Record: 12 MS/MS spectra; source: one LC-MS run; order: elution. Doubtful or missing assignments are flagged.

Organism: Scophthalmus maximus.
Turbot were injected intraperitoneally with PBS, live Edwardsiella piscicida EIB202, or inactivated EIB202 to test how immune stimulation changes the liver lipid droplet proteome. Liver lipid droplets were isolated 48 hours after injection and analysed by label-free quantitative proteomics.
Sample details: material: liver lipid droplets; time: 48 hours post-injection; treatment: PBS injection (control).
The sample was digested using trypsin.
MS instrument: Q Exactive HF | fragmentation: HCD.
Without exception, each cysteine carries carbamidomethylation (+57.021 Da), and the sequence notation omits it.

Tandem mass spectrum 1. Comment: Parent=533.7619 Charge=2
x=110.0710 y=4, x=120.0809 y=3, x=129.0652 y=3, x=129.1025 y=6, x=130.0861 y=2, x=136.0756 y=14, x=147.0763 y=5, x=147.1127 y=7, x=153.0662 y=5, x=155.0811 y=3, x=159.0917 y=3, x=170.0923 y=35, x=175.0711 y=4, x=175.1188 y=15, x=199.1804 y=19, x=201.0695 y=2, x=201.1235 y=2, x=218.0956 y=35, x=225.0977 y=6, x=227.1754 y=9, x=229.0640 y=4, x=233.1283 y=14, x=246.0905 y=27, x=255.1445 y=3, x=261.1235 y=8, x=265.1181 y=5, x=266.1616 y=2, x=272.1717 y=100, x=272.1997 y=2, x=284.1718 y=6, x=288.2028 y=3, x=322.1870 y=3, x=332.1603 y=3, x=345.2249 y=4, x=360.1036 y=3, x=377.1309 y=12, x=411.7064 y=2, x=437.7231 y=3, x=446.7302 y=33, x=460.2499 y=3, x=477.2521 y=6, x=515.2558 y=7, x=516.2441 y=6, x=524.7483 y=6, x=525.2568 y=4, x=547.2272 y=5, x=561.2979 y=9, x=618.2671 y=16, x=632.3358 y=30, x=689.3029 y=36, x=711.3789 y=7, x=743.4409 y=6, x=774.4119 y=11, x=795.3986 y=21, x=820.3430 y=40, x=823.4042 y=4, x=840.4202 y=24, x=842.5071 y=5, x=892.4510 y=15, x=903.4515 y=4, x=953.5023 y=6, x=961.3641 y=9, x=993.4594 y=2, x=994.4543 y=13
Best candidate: SSPYATDVAR
Est. probability: 0.98
Modifications: none
Matched intensity: 22%
Fragment annotation:
x=110.0710 y=4 [?], x=120.0809 y=3 [?], x=129.0652 y=3 [?], x=129.1025 y=6 [?], x=130.0861 y=2 [?], x=136.0756 y=14 [imm Y], x=147.0763 y=5 [a2], x=147.1127 y=7 [?], x=153.0662 y=5 [?], x=155.0811 y=3 [?], x=159.0917 y=3 [?], x=170.0923 y=35 [?], x=175.0711 y=4 [b2], x=175.1188 y=15 [y1], x=199.1804 y=19 [?], x=201.0695 y=2 [?], x=201.1235 y=2 [?], x=218.0956 y=35 [?], x=225.0977 y=6 [?], x=227.1754 y=9 [?], x=229.0640 y=4 [?], x=233.1283 y=14 [?], x=246.0905 y=27 [?], x=255.1445 y=3 [?], x=261.1235 y=8 [?], x=265.1181 y=5 [?], x=266.1616 y=2 [?], x=272.1717 y=100 [?], x=272.1997 y=2 [?], x=284.1718 y=6 [?], x=288.2028 y=3 [?], x=322.1870 y=3 [?], x=332.1603 y=3 [int. PYA], x=345.2249 y=4 [y3], x=360.1036 y=3 [?], x=377.1309 y=12 [?], x=411.7064 y=2 [?], x=437.7231 y=3 [y8-H2O^2], x=446.7302 y=33 [y8^2], x=460.2499 y=3 [y4], x=477.2521 y=6 [?], x=515.2558 y=7 [?], x=516.2441 y=6 [?], x=524.7483 y=6 [?], x=525.2568 y=4 [?], x=547.2272 y=5 [?], x=561.2979 y=9 [y5], x=618.2671 y=16 [?], x=632.3358 y=30 [y6], x=689.3029 y=36 [?], x=711.3789 y=7 [?], x=743.4409 y=6 [?], x=774.4119 y=11 [?], x=795.3986 y=21 [y7], x=820.3430 y=40 [?], x=823.4042 y=4 [?], x=840.4202 y=24 [?], x=842.5071 y=5 [?], x=892.4510 y=15 [y8], x=903.4515 y=4 [?], x=953.5023 y=6 [?], x=961.3641 y=9 [?], x=993.4594 y=2 [?], x=994.4543 y=13 [?]
Likely interfering peptide: NMMAACDPR, 2+, precursor 533.22. Ions: b2 246.09, y2 272.17, b3 377.13, y4 547.23, y5 618.27, y6 689.30, y7 820.34

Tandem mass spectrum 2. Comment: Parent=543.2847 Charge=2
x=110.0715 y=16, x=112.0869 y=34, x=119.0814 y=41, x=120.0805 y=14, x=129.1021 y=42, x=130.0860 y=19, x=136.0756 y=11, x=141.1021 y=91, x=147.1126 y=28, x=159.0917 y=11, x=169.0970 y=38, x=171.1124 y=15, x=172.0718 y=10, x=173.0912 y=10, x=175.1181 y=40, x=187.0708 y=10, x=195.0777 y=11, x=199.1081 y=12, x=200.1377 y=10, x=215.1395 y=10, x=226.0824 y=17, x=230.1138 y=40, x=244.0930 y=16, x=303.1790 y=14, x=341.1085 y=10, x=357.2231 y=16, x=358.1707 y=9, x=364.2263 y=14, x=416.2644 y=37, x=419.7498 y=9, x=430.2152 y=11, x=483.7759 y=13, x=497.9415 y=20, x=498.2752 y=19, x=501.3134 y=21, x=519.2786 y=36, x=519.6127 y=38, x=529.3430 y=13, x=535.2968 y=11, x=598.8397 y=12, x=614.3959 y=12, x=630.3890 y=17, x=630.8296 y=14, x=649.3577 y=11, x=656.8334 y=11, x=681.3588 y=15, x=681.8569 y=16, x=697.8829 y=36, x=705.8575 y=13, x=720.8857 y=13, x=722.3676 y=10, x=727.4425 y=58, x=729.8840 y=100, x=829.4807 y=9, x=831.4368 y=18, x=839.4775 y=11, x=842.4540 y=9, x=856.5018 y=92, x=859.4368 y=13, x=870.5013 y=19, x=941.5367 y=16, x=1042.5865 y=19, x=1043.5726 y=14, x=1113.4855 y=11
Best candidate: ENDPTIIQR
Est. probability: 0.99
Modifications: none
Matched intensity: 19%
Source protein: NLR-C6 (A0A6B9VUH8)
Position in protein: 656-664
Fragment annotation:
x=110.0715 y=16 [?], x=112.0869 y=34 [imm R-NH3], x=119.0814 y=41 [?], x=120.0805 y=14 [?], x=129.1021 y=42 [?], x=130.0860 y=19 [?], x=136.0756 y=11 [?], x=141.1021 y=91 [?], x=147.1126 y=28 [?], x=159.0917 y=11 [?], x=169.0970 y=38 [?], x=171.1124 y=15 [?], x=172.0718 y=10 [?], x=173.0912 y=10 [?], x=175.1181 y=40 [y1], x=187.0708 y=10 [?], x=195.0777 y=11 [?], x=199.1081 y=12 [?], x=200.1377 y=10 [?], x=215.1395 y=10 [?], x=226.0824 y=17 [b2-H2O], x=230.1138 y=40 [?], x=244.0930 y=16 [b2], x=303.1790 y=14 [y2], x=341.1085 y=10 [b3-H2O], x=357.2231 y=16 [?], x=358.1707 y=9 [?], x=364.2263 y=14 [y6^2], x=416.2644 y=37 [y3], x=419.7498 y=9 [?], x=430.2152 y=11 [?], x=483.7759 y=13 [?], x=497.9415 y=20 [?], x=498.2752 y=19 [?], x=501.3134 y=21 [?], x=519.2786 y=36 [?], x=519.6127 y=38 [?], x=529.3430 y=13 [y4], x=535.2968 y=11 [?], x=598.8397 y=12 [?], x=614.3959 y=12 [?], x=630.3890 y=17 [y5], x=630.8296 y=14 [?], x=649.3577 y=11 [?], x=656.8334 y=11 [?], x=681.3588 y=15 [?], x=681.8569 y=16 [?], x=697.8829 y=36 [?], x=705.8575 y=13 [?], x=720.8857 y=13 [?], x=722.3676 y=10 [?], x=727.4425 y=58 [y6], x=729.8840 y=100 [?], x=829.4807 y=9 [?], x=831.4368 y=18 [?], x=839.4775 y=11 [?], x=842.4540 y=9 [?], x=856.5018 y=92 [?], x=859.4368 y=13 [?], x=870.5013 y=19 [?], x=941.5367 y=16 [?], x=1042.5865 y=19 [?], x=1043.5726 y=14 [?], x=1113.4855 y=11 [?]
Likely interfering peptide: TQQNINIVR, 2+, precursor 543.31. Ions: b2 230.11, b3 358.17, y4 501.31, y5 614.40, y7 856.50

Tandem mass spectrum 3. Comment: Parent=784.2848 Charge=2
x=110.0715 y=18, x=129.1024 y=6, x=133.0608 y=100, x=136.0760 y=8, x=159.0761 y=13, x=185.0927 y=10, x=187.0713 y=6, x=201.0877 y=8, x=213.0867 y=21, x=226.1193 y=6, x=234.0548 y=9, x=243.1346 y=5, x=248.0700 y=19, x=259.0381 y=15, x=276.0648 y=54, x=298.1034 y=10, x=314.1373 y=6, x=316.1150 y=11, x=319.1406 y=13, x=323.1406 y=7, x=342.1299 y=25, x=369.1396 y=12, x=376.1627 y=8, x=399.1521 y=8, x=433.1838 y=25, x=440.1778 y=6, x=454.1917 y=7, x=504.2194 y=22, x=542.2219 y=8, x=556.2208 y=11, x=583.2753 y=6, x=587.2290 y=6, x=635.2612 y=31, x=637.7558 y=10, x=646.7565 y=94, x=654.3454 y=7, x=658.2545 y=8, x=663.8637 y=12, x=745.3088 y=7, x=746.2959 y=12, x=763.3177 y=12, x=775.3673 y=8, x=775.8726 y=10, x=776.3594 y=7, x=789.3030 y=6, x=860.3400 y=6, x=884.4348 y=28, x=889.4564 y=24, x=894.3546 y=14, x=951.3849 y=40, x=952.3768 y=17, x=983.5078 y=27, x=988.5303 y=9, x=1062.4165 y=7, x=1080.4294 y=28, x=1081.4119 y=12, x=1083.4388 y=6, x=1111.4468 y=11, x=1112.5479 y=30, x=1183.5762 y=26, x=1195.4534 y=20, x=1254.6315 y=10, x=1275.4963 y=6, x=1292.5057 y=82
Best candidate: no confident match

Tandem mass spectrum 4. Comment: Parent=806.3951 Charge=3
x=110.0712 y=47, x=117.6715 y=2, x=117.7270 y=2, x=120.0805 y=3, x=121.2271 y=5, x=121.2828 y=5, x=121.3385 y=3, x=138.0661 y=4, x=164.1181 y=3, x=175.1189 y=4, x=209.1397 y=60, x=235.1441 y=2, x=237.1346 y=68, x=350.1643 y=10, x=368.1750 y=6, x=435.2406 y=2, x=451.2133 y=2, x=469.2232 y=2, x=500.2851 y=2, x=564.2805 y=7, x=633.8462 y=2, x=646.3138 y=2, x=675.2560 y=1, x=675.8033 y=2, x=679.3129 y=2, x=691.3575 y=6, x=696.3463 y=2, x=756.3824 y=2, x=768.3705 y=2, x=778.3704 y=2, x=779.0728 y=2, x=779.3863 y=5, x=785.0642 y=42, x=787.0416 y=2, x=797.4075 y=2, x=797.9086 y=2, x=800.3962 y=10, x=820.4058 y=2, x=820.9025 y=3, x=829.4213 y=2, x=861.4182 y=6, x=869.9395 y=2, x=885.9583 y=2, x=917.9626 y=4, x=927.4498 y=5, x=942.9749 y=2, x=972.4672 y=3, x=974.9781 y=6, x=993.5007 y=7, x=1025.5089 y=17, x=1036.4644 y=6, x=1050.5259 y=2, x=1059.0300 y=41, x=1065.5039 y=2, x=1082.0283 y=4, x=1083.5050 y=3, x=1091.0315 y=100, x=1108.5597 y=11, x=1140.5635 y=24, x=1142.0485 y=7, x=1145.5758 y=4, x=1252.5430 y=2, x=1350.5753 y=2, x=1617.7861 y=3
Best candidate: none found

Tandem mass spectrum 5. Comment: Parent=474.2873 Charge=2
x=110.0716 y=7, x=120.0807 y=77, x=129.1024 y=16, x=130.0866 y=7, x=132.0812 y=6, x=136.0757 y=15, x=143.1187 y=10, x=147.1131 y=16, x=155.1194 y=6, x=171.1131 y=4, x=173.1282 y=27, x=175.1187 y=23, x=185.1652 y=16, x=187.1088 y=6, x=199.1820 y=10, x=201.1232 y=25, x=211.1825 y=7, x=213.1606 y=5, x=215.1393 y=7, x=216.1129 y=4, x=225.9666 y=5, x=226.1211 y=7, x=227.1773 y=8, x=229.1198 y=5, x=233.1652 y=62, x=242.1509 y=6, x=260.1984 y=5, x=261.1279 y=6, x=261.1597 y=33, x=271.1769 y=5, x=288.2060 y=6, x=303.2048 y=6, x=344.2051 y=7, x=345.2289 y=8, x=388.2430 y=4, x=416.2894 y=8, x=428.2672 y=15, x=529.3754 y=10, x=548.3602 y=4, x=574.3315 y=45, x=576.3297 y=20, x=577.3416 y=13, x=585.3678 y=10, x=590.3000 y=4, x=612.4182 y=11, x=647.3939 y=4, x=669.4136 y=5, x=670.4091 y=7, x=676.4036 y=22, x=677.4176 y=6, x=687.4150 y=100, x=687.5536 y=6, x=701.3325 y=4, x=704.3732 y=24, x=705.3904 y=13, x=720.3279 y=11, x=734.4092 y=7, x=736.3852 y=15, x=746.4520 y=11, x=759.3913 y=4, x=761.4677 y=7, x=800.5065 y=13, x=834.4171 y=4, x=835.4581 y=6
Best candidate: none found

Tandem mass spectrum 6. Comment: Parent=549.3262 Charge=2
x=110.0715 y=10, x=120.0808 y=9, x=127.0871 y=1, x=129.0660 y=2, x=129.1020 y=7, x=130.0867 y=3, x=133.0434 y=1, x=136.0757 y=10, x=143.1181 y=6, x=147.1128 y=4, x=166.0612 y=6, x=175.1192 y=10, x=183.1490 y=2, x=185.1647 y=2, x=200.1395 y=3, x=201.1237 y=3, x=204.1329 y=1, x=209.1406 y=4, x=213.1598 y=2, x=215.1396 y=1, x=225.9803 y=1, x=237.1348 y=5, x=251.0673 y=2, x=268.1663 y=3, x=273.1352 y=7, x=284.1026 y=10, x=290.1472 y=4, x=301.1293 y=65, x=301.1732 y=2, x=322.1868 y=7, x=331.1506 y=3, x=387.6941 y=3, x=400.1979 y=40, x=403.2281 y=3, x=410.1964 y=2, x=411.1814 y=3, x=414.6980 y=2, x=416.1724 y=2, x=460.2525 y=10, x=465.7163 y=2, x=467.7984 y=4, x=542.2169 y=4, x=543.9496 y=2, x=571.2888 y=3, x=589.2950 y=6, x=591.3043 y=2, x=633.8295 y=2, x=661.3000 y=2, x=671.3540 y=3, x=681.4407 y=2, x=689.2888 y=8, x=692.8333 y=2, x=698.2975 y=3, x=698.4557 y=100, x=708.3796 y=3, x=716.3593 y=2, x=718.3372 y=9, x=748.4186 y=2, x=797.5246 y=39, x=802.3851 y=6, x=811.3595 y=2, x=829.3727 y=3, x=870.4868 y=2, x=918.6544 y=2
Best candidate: YHVPLLLSR
Est. probability: 0.55
Close rivals: none of these (0.45)
Fragment annotation:
x=110.0715 y=10 [imm H], x=120.0808 y=9 [?], x=127.0871 y=1 [?], x=129.0660 y=2 [?], x=129.1020 y=7 [?], x=130.0867 y=3 [?], x=133.0434 y=1 [?], x=136.0757 y=10 [imm Y], x=143.1181 y=6 [?], x=147.1128 y=4 [?], x=166.0612 y=6 [?], x=175.1192 y=10 [y1], x=183.1490 y=2 [?], x=185.1647 y=2 [?], x=200.1395 y=3 [?], x=201.1237 y=3 [int. LS], x=204.1329 y=1 [?], x=209.1406 y=4 [int. HV-CO], x=213.1598 y=2 [?], x=215.1396 y=1 [?], x=225.9803 y=1 [?], x=237.1348 y=5 [int. HV], x=251.0673 y=2 [?], x=268.1663 y=3 [?], x=273.1352 y=7 [a2], x=284.1026 y=10 [?], x=290.1472 y=4 [?], x=301.1293 y=65 [b2], x=301.1732 y=2 [?], x=322.1868 y=7 [?], x=331.1506 y=3 [?], x=387.6941 y=3 [?], x=400.1979 y=40 [b3], x=403.2281 y=3 [?], x=410.1964 y=2 [?], x=411.1814 y=3 [?], x=414.6980 y=2 [?], x=416.1724 y=2 [?], x=460.2525 y=10 [?], x=465.7163 y=2 [?], x=467.7984 y=4 [y8^2], x=542.2169 y=4 [?], x=543.9496 y=2 [?], x=571.2888 y=3 [?], x=589.2950 y=6 [?], x=591.3043 y=2 [?], x=633.8295 y=2 [?], x=661.3000 y=2 [?], x=671.3540 y=3 [?], x=681.4407 y=2 [?], x=689.2888 y=8 [?], x=692.8333 y=2 [?], x=698.2975 y=3 [?], x=698.4557 y=100 [y6], x=708.3796 y=3 [?], x=716.3593 y=2 [?], x=718.3372 y=9 [?], x=748.4186 y=2 [?], x=797.5246 y=39 [y7], x=802.3851 y=6 [?], x=811.3595 y=2 [?], x=829.3727 y=3 [?], x=870.4868 y=2 [?], x=918.6544 y=2 [?]
Likely interfering peptide: CLHMFLQEEGIDR, 3+, precursor 549.93. Ions: y2 290.15, y3 403.23, b3 411.18, y4 460.25, y5 589.30, b5 689.29, y6 718.34

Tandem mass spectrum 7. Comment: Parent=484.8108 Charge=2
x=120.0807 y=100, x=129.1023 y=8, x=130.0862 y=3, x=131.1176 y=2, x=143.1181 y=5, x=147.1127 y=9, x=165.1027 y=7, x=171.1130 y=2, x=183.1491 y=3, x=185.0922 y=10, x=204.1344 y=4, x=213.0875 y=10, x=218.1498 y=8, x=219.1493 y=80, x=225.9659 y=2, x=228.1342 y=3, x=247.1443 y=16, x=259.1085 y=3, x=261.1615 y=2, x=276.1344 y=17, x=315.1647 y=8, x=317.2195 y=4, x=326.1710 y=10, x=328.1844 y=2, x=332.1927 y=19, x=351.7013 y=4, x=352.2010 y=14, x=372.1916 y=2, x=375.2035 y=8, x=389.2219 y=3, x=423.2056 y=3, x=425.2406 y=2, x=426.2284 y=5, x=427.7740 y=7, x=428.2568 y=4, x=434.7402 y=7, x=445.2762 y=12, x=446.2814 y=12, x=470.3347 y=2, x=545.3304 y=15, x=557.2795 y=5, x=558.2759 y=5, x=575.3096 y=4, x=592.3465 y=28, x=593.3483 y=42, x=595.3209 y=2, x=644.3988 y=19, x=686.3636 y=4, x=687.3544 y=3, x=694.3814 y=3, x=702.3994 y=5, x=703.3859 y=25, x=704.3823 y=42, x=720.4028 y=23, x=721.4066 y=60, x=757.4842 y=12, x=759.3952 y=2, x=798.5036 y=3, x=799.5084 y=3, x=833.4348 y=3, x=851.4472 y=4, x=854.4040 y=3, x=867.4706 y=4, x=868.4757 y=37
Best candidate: SPLLLINAK
Est. probability: 0.75
Close rivals: none of these (0.25)
Fragment annotation:
x=120.0807 y=100 [?], x=129.1023 y=8 [y1-H2O], x=130.0862 y=3 [y1-NH3], x=131.1176 y=2 [?], x=143.1181 y=5 [?], x=147.1127 y=9 [y1], x=165.1027 y=7 [?], x=171.1130 y=2 [?], x=183.1491 y=3 [?], x=185.0922 y=10 [b2], x=204.1344 y=4 [?], x=213.0875 y=10 [?], x=218.1498 y=8 [y2], x=219.1493 y=80 [?], x=225.9659 y=2 [?], x=228.1342 y=3 [?], x=247.1443 y=16 [?], x=259.1085 y=3 [?], x=261.1615 y=2 [?], x=276.1344 y=17 [?], x=315.1647 y=8 [y3-NH3], x=317.2195 y=4 [?], x=326.1710 y=10 [?], x=328.1844 y=2 [?], x=332.1927 y=19 [y3], x=351.7013 y=4 [?], x=352.2010 y=14 [?], x=372.1916 y=2 [?], x=375.2035 y=8 [?], x=389.2219 y=3 [?], x=423.2056 y=3 [?], x=425.2406 y=2 [?], x=426.2284 y=5 [?], x=427.7740 y=7 [?], x=428.2568 y=4 [?], x=434.7402 y=7 [?], x=445.2762 y=12 [y4], x=446.2814 y=12 [?], x=470.3347 y=2 [?], x=545.3304 y=15 [?], x=557.2795 y=5 [?], x=558.2759 y=5 [?], x=575.3096 y=4 [?], x=592.3465 y=28 [?], x=593.3483 y=42 [?], x=595.3209 y=2 [?], x=644.3988 y=19 [?], x=686.3636 y=4 [?], x=687.3544 y=3 [?], x=694.3814 y=3 [?], x=702.3994 y=5 [?], x=703.3859 y=25 [?], x=704.3823 y=42 [?], x=720.4028 y=23 [?], x=721.4066 y=60 [?], x=757.4842 y=12 [?], x=759.3952 y=2 [?], x=798.5036 y=3 [?], x=799.5084 y=3 [?], x=833.4348 y=3 [?], x=851.4472 y=4 [?], x=854.4040 y=3 [?], x=867.4706 y=4 [?], x=868.4757 y=37 [?]
Likely interfering peptide: DPLVVELGK, 2+, precursor 485.28. Ions: y2 204.13, b2 213.09, y3 317.22, b3 326.17, b4 425.24, y5 545.33, y6 644.40, y7 757.48

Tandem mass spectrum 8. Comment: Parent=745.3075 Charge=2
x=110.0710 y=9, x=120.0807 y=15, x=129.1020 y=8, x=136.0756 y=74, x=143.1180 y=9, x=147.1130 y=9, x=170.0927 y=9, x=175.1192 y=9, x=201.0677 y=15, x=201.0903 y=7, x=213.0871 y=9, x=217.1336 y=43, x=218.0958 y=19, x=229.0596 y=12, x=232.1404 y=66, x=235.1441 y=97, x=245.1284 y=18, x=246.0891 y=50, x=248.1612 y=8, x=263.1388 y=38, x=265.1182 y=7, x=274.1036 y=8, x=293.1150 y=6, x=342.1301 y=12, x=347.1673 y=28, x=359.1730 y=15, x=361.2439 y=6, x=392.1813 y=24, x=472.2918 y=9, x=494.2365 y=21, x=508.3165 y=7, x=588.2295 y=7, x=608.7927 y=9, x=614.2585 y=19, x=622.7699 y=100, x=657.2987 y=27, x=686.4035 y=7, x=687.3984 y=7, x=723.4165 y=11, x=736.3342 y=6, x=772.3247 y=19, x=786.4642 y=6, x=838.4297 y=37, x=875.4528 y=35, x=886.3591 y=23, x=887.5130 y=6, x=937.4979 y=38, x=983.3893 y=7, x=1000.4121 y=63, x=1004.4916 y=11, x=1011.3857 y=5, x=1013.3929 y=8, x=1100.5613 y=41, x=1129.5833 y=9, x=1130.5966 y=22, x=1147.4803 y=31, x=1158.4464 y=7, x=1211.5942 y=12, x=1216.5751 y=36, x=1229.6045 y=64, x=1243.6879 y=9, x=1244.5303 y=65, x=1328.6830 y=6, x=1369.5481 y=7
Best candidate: ASSGAM(ox)M(ox)SMKEDGR
Est. probability: 0.20
Close rivals: ASSGAM(ox)MSM(ox)KEDGR (0.05); ASSGAMM(ox)SM(ox)KEDGR (0.05); none of these (0.70)
The fragments leave the site open.
Fragment annotation for the first candidate:
x=110.0710 y=9 [?], x=120.0807 y=15 [?], x=129.1020 y=8 [?], x=136.0756 y=74 [?], x=143.1180 y=9 [?], x=147.1130 y=9 [?], x=170.0927 y=9 [?], x=175.1192 y=9 [y1], x=201.0677 y=15 [?], x=201.0903 y=7 [?], x=213.0871 y=9 [?], x=217.1336 y=43 [?], x=218.0958 y=19 [?], x=229.0596 y=12 [?], x=232.1404 y=66 [y2], x=235.1441 y=97 [?], x=245.1284 y=18 [?], x=246.0891 y=50 [?], x=248.1612 y=8 [?], x=263.1388 y=38 [?], x=265.1182 y=7 [?], x=274.1036 y=8 [?], x=293.1150 y=6 [?], x=342.1301 y=12 [?], x=347.1673 y=28 [y3], x=359.1730 y=15 [?], x=361.2439 y=6 [?], x=392.1813 y=24 [?], x=472.2918 y=9 [?], x=494.2365 y=21 [?], x=508.3165 y=7 [?], x=588.2295 y=7 [?], x=608.7927 y=9 [?], x=614.2585 y=19 [?], x=622.7699 y=100 [?], x=657.2987 y=27 [?], x=686.4035 y=7 [?], x=687.3984 y=7 [?], x=723.4165 y=11 [?], x=736.3342 y=6 [?], x=772.3247 y=19 [?], x=786.4642 y=6 [?], x=838.4297 y=37 [?], x=875.4528 y=35 [?], x=886.3591 y=23 [?], x=887.5130 y=6 [?], x=937.4979 y=38 [?], x=983.3893 y=7 [?], x=1000.4121 y=63 [?], x=1004.4916 y=11 [?], x=1011.3857 y=5 [?], x=1013.3929 y=8 [?], x=1100.5613 y=41 [?], x=1129.5833 y=9 [?], x=1130.5966 y=22 [?], x=1147.4803 y=31 [?], x=1158.4464 y=7 [?], x=1211.5942 y=12 [?], x=1216.5751 y=36 [?], x=1229.6045 y=64 [?], x=1243.6879 y=9 [?], x=1244.5303 y=65 [y11], x=1328.6830 y=6 [?], x=1369.5481 y=7 [?]

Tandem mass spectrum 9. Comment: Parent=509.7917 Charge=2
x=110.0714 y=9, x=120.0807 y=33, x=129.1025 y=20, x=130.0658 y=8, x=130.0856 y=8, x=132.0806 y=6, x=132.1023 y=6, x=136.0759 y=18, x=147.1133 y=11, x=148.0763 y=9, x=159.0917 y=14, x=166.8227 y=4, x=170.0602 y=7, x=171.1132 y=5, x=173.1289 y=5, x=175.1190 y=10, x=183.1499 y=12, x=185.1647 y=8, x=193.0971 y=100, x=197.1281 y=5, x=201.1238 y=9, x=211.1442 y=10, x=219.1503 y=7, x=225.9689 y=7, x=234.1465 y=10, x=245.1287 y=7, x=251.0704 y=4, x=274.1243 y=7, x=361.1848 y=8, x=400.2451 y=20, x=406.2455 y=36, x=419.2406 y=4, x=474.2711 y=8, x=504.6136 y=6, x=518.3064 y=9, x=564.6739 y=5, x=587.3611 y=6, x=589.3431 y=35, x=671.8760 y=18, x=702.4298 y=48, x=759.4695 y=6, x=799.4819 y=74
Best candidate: no reliable match

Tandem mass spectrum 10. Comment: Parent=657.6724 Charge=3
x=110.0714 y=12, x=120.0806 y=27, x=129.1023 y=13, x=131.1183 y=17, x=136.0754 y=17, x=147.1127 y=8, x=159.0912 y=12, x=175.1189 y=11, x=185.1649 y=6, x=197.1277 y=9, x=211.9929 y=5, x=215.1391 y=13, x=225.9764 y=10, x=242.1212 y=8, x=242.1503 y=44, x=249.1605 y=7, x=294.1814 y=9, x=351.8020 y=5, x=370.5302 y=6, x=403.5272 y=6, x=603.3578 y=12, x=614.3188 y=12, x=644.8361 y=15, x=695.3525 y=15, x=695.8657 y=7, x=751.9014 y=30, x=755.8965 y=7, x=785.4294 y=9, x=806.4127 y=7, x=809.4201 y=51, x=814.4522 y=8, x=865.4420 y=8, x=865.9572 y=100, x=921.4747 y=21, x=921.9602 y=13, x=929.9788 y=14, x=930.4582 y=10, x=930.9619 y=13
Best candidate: no confident match

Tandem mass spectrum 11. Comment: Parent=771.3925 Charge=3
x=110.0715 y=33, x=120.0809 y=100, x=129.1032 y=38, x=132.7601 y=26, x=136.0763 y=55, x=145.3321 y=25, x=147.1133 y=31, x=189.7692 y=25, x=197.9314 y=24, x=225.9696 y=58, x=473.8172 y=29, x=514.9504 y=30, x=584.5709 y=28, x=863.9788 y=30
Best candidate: unassigned

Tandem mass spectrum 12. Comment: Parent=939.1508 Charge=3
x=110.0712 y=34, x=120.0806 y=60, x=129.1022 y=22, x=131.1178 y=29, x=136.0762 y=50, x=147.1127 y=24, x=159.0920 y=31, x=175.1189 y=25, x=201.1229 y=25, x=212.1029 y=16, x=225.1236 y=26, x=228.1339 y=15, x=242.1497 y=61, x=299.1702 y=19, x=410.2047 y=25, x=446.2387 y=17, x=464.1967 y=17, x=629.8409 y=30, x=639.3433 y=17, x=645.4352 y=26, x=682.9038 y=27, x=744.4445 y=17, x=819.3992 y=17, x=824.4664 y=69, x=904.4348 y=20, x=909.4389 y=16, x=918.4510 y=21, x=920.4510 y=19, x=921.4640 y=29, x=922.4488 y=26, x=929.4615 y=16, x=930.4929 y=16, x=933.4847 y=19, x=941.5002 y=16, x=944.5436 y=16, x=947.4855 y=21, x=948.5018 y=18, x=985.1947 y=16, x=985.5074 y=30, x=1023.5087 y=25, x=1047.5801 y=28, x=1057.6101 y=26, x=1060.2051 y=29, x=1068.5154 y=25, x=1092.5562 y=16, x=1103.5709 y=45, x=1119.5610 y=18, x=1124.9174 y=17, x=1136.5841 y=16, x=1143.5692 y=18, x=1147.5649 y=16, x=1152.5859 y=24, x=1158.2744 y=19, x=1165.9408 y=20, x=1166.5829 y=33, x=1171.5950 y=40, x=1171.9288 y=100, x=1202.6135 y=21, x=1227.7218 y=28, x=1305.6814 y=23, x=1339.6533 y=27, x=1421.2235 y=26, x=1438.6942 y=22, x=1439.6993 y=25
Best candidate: no peptide assigned